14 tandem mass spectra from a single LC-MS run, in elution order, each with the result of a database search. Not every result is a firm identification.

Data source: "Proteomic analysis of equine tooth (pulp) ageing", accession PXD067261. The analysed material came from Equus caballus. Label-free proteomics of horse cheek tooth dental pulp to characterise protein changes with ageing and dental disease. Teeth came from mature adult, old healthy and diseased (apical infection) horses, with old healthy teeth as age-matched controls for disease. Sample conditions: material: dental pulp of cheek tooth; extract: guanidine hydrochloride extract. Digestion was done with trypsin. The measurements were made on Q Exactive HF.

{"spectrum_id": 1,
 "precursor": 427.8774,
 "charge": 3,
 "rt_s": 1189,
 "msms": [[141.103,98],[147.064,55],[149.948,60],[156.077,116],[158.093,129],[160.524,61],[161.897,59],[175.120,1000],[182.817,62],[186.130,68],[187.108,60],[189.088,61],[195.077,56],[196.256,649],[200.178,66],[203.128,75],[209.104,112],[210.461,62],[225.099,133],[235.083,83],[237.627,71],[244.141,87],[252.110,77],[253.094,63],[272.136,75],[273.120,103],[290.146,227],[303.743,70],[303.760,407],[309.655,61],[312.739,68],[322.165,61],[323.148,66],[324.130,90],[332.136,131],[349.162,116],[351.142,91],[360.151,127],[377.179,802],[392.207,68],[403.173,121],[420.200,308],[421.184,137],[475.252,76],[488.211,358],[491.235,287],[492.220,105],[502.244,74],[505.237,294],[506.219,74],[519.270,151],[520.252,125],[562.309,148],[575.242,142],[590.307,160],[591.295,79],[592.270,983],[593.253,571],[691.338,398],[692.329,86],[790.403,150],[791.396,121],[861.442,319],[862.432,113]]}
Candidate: APN(+0.98)HAVVSQSDR (prob. 80%) or APNHAVVSQSDR with an M+1 precursor (prob. 15%)
Measured neutral mass: 1280.610 Da
Identified fragments under the best match: a2 = 141.103, y1-NH3 = 158.093, y1 = 175.120, internal-VS = 187.108, internal-HA = 209.104, internal-N(+0.98)H-CO = 225.099, internal-N(+0.98)H = 253.094, y2-H2O = 272.136, y2-NH3 = 273.120, y2 = 290.146, internal-N(+0.98)HA = 324.130, y3-NH3 = 360.151, y3 = 377.179, b4-H2O = 403.173, b4 = 421.184, y4-NH3 = 488.211, y9-NH3 2+ = 491.235, b5 = 492.220, y4 = 505.237, internal-PN(+0.98)HAV = 520.252, y5-NH3 = 575.242, b6 = 591.295, y5 = 592.270, y6 = 691.338, y7 = 790.403, y8 = 861.442

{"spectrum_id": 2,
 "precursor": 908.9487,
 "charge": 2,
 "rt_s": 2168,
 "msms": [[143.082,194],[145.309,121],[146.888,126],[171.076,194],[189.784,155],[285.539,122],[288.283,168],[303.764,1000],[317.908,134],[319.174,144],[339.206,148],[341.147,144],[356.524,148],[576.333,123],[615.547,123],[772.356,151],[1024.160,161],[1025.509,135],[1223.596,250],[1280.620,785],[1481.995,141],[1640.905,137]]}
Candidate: GP(+15.99)P(+15.99)GPVGPP(+15.99)GLAGPP(+15.99)GESGR (prob. 35%)
Measured neutral mass: 1815.883 Da
Identified fragments: a2 = 143.082, b2 = 171.076, y3 = 319.174, b4 = 341.147, y8 = 772.356, y13 = 1223.596, y14 = 1280.620

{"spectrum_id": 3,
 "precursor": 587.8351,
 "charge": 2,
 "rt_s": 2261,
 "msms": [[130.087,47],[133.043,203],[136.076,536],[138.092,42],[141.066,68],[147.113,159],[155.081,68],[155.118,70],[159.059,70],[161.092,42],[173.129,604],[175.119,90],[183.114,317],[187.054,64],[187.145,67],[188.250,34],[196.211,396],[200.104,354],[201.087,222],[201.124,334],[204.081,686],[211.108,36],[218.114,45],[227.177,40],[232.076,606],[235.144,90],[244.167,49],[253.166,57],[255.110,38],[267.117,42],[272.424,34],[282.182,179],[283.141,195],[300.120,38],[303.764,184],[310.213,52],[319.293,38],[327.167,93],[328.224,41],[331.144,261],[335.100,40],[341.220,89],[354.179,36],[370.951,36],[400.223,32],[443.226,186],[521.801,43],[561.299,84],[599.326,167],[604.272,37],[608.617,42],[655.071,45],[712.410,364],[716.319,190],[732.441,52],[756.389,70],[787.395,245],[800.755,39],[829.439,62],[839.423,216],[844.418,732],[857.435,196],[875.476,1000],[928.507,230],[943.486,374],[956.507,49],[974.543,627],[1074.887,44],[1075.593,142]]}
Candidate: VTVYLRPGQAA (prob. 98%)
Chemical formula: C53H87N15O15 | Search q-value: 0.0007 | Measured neutral mass: 1173.656 Da | Residues the ladder does not order: P7-Q9
Identified fragments: Y immonium = 136.076, y2 = 161.092, a2 = 173.129, b2-H2O = 183.114, b2 = 201.124, b3-H2O = 282.182, internal-PGQ = 283.141, internal-PGQA = 354.179, y5 = 443.226, y6 = 599.326, y7 = 712.410, b6 = 732.441, y8 = 875.476, y9 = 974.543, y10 = 1075.593

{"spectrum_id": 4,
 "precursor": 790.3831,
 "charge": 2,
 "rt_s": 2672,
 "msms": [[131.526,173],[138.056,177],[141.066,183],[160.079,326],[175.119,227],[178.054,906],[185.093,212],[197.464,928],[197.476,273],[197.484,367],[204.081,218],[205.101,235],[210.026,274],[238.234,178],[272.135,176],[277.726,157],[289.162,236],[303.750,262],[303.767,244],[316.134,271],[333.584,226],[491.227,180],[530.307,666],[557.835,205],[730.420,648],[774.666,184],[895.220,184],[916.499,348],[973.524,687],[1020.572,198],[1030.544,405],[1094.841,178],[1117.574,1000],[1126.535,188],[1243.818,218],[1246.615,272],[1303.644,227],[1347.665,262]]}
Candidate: MTTESGGWTVIQNR (prob. 99%)
Chemical formula: C66H106N20O23S | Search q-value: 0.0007 | Measured neutral mass: 1578.752 Da | Residues the ladder does not order: M1-T2, T9-V10, I11-Q12
Identified fragments: y1 = 175.119, a2 = 205.101, y2-NH3 = 272.135, y2 = 289.162, b3-H2O = 316.134, y4 = 530.307, y6 = 730.420, y7 = 916.499, y8 = 973.524, y9 = 1030.544, y10 = 1117.574, y11 = 1246.615, y12 = 1347.665

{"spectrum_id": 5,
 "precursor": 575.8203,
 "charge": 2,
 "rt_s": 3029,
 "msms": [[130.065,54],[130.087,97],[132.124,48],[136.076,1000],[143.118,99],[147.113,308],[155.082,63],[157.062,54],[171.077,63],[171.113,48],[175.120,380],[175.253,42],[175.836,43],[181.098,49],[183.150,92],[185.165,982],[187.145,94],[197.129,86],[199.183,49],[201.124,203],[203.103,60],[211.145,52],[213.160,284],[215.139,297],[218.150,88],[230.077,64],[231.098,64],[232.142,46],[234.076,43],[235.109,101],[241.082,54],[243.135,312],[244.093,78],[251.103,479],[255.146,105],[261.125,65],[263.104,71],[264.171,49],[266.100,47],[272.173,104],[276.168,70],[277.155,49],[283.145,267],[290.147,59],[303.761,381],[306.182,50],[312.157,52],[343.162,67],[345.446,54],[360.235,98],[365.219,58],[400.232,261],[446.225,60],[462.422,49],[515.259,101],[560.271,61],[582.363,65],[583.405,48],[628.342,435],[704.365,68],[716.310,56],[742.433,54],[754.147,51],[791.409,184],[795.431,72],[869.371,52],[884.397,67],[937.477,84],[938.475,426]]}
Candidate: VIFYIN(+0.98)QPR (prob. 98%)
Chemical formula: C55H83N13O14 | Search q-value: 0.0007 | Measured neutral mass: 1149.626 Da | Residues the ladder does not order: V1-I2
Identified fragments: Y immonium = 136.076, y1 = 175.120, a2 = 185.165, b2 = 213.160, internal-N(+0.98)Q = 244.093, y2-NH3 = 255.146, y2 = 272.173, internal-YI = 277.155, y3 = 400.232, y4 = 515.259, y5 = 628.342, y6 = 791.409, y7 = 938.475

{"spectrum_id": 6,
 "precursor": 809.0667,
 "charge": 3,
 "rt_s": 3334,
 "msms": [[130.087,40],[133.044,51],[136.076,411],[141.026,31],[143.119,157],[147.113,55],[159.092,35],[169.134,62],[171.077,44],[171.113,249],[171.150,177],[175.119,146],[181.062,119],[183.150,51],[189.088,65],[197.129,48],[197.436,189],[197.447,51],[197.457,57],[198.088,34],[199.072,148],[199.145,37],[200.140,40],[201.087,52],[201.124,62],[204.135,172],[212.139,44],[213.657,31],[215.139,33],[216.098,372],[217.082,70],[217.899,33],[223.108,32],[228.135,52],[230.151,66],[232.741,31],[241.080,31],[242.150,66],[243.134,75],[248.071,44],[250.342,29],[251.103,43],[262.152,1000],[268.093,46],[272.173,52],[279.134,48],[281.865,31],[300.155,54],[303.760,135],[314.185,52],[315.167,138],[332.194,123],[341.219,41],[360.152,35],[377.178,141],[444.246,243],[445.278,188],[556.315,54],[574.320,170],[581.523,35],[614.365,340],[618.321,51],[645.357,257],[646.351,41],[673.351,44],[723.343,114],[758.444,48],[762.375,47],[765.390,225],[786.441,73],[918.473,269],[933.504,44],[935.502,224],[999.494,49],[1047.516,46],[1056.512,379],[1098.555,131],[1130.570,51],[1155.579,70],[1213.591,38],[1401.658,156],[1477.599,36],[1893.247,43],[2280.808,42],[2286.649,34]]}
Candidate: SETKNLLFNDNTEC(+57.02)LAELQGK with an M+1 precursor (prob. 95%)
Chemical formula: C102H166N28O38S | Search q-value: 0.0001 | Measured neutral mass: 2424.178 Da (M+1 peak) | Residues the ladder does not order: S1-E2, T3-L6, N9-T12
Identified fragments: y1-NH3 = 130.087, C(cam) immonium = 133.044, y1 = 147.113, a2 = 189.088, b2-H2O = 199.072, y2 = 204.135, b2 = 217.082, y3-H2O = 314.185, y3-NH3 = 315.167, y3 = 332.194, internal-NLL = 341.219, y4 = 445.278, y5-H2O = 556.315, y5 = 574.320, y6 = 645.357, b6 = 673.351, y7 = 758.444, b7 = 786.441, y8 = 918.473, b8 = 933.504, y9 = 1047.516

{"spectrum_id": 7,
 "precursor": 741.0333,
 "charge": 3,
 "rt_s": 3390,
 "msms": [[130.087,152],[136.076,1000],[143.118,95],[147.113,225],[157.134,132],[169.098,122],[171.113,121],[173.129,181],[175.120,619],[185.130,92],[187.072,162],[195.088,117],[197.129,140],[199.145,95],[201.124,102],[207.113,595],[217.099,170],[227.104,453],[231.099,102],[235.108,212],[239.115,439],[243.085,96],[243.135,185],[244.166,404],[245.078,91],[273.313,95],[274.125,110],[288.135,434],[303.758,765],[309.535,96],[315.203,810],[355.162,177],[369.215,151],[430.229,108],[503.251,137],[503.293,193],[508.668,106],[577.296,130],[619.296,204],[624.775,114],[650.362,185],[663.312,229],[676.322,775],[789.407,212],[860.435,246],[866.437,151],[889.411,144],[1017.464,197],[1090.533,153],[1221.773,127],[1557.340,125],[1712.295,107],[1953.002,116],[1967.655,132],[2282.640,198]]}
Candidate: THPEPTPEQITEALGGNLC(+57.02)R with an M+1 precursor (prob. 99%)
Chemical formula: C93H150N28O33S | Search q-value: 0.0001 | Measured neutral mass: 2220.078 Da (M+1 peak) | Residues the ladder does not order: T1-H2, P3-T6, P7-E8, T11-E12, G16-C19
Identified fragments: y1 = 175.120, b2 = 239.115, internal-PEQ = 355.162, y5 = 619.296, b6 = 663.312, y6 = 676.322, y7 = 789.407, y8 = 860.435, b8 = 889.411, b9 = 1017.464, y10 = 1090.533

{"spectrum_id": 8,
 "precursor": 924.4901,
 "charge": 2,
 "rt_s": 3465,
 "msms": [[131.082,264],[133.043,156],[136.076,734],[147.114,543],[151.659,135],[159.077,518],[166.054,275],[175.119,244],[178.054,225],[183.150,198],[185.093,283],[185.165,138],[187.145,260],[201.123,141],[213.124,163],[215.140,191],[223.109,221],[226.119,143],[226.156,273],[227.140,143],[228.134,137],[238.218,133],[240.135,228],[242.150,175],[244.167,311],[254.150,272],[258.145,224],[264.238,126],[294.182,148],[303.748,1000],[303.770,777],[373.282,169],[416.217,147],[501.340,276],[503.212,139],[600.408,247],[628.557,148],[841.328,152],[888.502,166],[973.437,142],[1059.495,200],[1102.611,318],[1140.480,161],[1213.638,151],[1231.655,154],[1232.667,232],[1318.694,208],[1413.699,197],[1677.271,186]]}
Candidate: SAVGTLSEDSSNVVQLIK with an M+1 precursor (prob. 90%)
Chemical formula: C78H135N21O30 | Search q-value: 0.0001 | Measured neutral mass: 1846.966 Da (M+1 peak) | Residues the ladder does not order: S1-A2, G4-T5, D9-V13
Identified fragments: a2 = 131.082, y1 = 147.114, b2 = 159.077, internal-AVG = 228.134, b3-H2O = 240.135, b3 = 258.145, y3 = 373.282, b5 = 416.217, y4 = 501.340, y5 = 600.408, y10 = 1102.611, y11-H2O = 1213.638, y11 = 1231.655, y11 M+1 = 1232.667, y12 = 1318.694

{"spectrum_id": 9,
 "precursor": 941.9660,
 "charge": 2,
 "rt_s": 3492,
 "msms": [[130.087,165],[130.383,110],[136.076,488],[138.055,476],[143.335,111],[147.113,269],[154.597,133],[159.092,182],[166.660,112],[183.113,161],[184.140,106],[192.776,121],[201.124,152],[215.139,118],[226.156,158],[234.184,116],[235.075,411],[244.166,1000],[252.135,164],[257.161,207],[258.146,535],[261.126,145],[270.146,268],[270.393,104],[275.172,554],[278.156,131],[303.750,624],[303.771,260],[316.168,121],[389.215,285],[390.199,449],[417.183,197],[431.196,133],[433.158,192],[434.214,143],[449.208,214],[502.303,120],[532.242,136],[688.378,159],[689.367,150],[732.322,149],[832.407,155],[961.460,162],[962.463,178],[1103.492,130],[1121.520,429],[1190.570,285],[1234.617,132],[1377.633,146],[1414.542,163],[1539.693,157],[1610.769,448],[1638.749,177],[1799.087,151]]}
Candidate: VTSM(+15.99)LTITESDWLN(+0.98)QK (prob. 85%)
Chemical formula: C81H131N19O30S | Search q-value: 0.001 | Measured neutral mass: 1881.917 Da | Residues the ladder does not order: V1-T2, S3-T6, T8-D11, W12-L13
Identified fragments: y1-NH3 = 130.087, y1 = 147.113, W immonium = 159.092, b2-H2O = 183.113, b2 = 201.124, y2-H2O = 257.161, y2-NH3 = 258.146, b3-H2O = 270.146, y2 = 275.172, y3 = 390.199, b4-H2O = 417.183, internal-TESD = 433.158, internal-TSM(+15.99)L = 449.208, y5 = 689.367, y9-H2O = 1103.492, y9 = 1121.520, y10 = 1234.617

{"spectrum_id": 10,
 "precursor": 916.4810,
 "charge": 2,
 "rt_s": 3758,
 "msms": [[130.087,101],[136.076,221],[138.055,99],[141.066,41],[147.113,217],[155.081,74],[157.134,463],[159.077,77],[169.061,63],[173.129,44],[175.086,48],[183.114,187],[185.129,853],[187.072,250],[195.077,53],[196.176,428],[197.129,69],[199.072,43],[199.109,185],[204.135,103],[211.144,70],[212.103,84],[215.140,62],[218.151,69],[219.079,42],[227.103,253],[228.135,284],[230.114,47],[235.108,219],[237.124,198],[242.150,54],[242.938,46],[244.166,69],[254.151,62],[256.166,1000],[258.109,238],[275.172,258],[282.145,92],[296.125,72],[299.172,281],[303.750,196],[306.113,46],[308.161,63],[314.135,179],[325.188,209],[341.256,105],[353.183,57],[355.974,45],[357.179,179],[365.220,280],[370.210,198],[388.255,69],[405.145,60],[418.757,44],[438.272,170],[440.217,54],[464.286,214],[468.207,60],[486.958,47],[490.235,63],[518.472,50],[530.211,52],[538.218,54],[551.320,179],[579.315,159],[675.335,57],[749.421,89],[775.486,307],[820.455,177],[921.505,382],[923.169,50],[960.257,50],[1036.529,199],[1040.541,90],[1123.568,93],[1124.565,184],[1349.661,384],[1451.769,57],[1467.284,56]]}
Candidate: LAALNPESN(+0.98)TAGLDVFAK (prob. 95%)
Chemical formula: C81H130N20O28 | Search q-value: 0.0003 | Measured neutral mass: 1830.947 Da | Residues the ladder does not order: L1-A2, L4-N5, P6-E7, G12-L13
Identified fragments: y1-NH3 = 130.087, y1 = 147.113, a2 = 157.134, b2 = 185.129, internal-TAG-H2O = 212.103, y2 = 218.151, internal-TAG = 230.114, internal-AGL = 242.150, b3 = 256.166, internal-PES-H2O = 296.125, internal-ALN = 299.172, internal-PES = 314.135, internal-LNP = 325.188, internal-AGLD = 357.179, y3 = 365.220, internal-AALN = 370.210, y4 = 464.286, internal-PESN(+0.98)T = 530.211, y5 = 579.315, y13 2+ = 675.335, y7 = 749.421, y8 = 820.455, y9 = 921.505, y10 = 1036.529, y11 = 1123.568, y13 = 1349.661

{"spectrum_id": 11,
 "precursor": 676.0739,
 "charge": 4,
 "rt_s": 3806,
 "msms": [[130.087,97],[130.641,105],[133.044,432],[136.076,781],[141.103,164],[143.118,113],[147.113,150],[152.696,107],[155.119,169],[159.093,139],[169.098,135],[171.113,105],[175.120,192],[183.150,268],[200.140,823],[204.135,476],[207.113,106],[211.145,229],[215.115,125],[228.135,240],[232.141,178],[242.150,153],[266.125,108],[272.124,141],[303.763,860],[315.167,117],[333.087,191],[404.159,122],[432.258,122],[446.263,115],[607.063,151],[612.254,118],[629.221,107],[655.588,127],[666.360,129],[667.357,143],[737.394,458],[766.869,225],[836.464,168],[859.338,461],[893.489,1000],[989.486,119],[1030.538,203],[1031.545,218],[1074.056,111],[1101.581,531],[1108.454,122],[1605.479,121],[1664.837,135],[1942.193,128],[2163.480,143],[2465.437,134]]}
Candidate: GGIC(+57.02)QGDGGGPLVC(+57.02)DGVAHGVASFSLGR with an M+1 precursor (prob. 90%)
Chemical formula: C112H178N36O38S2 | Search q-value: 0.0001 | Measured neutral mass: 2700.266 Da (M+1 peak) | Residues the ladder does not order: G1-I3, C4-G10, P11-V13, C14-V17, S23-F24, S25-L26
Identified fragments: C(cam) immonium = 133.044, internal-GI-CO = 143.118, internal-GI = 171.113, y1 = 175.120, internal-PL-CO = 183.150, a3 = 200.140, internal-PL = 211.145, y2-NH3 = 215.115, b3 = 228.135, y2 = 232.141, internal-AHG = 266.125, internal-DGV = 272.124, internal-GVAS = 315.167, internal-C(+57.02)DG = 333.087, y4 = 432.258, y6 = 666.360, y7 = 737.394, y15 2+ = 766.869, y8 = 836.464, b10 = 859.338, y9 = 893.489, y10 = 1030.538, y10 M+1 = 1031.545, y11 = 1101.581

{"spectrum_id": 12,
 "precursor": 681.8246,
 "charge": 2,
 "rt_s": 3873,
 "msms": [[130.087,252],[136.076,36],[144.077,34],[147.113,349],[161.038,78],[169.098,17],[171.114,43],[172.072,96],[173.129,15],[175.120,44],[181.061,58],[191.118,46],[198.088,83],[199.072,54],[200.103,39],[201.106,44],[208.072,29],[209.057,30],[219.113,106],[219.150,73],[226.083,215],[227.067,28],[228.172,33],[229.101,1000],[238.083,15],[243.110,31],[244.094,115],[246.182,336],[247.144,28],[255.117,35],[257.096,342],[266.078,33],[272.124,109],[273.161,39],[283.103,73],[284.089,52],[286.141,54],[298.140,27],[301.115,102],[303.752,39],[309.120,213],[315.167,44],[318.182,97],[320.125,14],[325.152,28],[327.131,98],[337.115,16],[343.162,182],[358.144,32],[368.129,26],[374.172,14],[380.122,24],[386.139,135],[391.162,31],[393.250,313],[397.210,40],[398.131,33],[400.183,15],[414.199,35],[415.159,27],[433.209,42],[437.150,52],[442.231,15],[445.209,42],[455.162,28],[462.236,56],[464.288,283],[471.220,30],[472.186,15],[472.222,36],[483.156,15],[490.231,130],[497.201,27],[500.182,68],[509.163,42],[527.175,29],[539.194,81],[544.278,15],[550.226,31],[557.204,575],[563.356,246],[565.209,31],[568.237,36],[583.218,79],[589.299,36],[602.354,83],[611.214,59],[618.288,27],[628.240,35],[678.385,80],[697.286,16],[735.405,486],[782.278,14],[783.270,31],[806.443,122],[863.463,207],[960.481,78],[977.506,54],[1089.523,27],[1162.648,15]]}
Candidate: none found
Measured neutral mass: 1361.635 Da

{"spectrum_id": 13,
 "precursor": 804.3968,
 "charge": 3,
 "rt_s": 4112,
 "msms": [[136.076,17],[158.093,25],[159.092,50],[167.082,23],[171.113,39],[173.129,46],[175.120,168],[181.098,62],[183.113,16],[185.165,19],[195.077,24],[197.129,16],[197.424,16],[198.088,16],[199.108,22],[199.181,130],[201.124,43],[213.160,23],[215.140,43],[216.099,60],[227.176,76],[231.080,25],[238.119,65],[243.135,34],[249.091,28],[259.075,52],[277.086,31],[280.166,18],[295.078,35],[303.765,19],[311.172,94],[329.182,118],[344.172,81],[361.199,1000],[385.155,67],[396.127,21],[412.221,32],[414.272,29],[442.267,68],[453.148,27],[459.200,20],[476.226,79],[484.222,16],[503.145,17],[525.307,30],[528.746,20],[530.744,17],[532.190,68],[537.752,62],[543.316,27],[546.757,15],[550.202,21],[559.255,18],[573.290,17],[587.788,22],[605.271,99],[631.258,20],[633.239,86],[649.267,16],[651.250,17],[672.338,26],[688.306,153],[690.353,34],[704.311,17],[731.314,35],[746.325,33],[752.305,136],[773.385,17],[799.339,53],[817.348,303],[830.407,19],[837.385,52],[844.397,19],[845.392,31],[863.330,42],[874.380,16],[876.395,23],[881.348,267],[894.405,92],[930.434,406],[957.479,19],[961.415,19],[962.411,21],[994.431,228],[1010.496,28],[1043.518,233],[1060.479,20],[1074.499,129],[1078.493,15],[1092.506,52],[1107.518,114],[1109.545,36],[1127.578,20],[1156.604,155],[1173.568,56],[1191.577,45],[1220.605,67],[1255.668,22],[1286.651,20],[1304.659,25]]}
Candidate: ISQLTMM(+31.99)GPTVLLIEM(+15.99)EDWR (prob. 55%) or ISQLTM(+31.99)MGPTVLLIEM(+15.99)EDWR (prob. 35%)
Measured neutral mass: 2410.169 Da
Identified fragments under the best match: y1-NH3 = 158.093, W immonium = 159.092, internal-PT-CO = 171.113, a2 = 173.129, y1 = 175.120, internal-PT-H2O = 181.098, b2-H2O = 183.113, internal-VL-CO = 185.165, internal-LT-H2O = 197.129, internal-SQ-H2O = 198.088, internal-PT = 199.108, internal-LL-CO = 199.181, b2 = 201.124, internal-VL = 213.160, internal-LT = 215.140, internal-SQ = 216.099, internal-LL = 227.176, internal-IE = 243.135, internal-EM(+15.99)-CO = 249.091, internal-EM(+15.99)-H2O = 259.075, internal-EM(+15.99) = 277.086, internal-MM(+31.99) = 295.078, b3-H2O = 311.172, b3 = 329.182, y2-NH3 = 344.172, y2 = 361.199, internal-TMM(+31.99) = 396.127, a4 = 414.272, b4 = 442.267, internal-TMM(+31.99)G = 453.148, y3-NH3 = 459.200, y3 = 476.226, b5-H2O = 525.307, b5 = 543.316, y4 = 605.271, y5-CH4SO = 688.306, y5 = 752.305, y6-CH4SO = 817.348, b7 = 837.385, y6-H2O = 863.330, b8-H2O = 876.395, y6 = 881.348, b8 = 894.405, y7-CH4SO = 930.434, y7 = 994.431, y8-CH4SO = 1043.518, b10-H2O = 1074.499, b10 = 1092.506, y8 = 1107.518, y9-CH4SO = 1156.604, b11-H2O = 1173.568, b11 = 1191.577, y9 = 1220.605, y10-CH4SO = 1255.668, b12-H2O = 1286.651, b12 = 1304.659

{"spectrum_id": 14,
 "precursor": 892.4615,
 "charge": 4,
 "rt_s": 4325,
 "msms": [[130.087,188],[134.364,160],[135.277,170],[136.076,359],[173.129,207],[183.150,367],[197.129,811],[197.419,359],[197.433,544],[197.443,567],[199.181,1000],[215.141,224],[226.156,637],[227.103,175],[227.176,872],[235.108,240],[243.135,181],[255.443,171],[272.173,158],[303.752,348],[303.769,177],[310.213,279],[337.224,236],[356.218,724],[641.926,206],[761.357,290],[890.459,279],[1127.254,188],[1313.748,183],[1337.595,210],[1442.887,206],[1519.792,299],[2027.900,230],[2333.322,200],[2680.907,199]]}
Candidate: LLELDPLPKEDEDPDTPKPVSFTVKETVC(+57.02)PR with an M+2 precursor (prob. 60%)
Measured neutral mass: 3565.817 Da (M+2 peak)
Identified fragments: a2 = 199.181, b2 = 227.176, y2 = 272.173, b3 = 356.218, y6 = 761.357, y13 = 1519.792